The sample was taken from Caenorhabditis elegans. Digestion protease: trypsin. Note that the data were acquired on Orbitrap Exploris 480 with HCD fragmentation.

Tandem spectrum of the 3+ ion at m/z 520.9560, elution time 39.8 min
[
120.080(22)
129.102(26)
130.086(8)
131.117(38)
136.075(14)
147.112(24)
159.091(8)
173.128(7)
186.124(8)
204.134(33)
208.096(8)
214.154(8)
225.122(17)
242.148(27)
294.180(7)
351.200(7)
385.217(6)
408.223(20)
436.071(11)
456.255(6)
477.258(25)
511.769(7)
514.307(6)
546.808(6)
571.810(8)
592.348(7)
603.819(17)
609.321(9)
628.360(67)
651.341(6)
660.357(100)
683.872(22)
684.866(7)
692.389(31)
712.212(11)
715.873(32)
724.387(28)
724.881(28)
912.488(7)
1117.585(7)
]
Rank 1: IQLDRPVM(ox)AIGFGK (0.99)
Molecular formula: C70H117N19O19S | Calculated mass: 1559.8494 Da | Matched intensity: 67% | Bonds covered: 8 of 13 | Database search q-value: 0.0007
Explained peaks:
660.36 → y12++
628.36 → y12-CH4SO++
204.13 → y2
715.87 → y13-NH3++
692.39 → y13-CH4SO++
724.39 → y13++
242.15 → b2
129.10 → y1-H2O
147.11 → y1
120.08 → immonium F
408.22 → y4
603.82 → y11++
225.12 → b2-NH3
130.09 → y1-NH3
186.12 → y2-H2O
214.15 → a2
351.20 → y3
511.77 → b9-H2O++
592.35 → y6
385.22 → internal LDR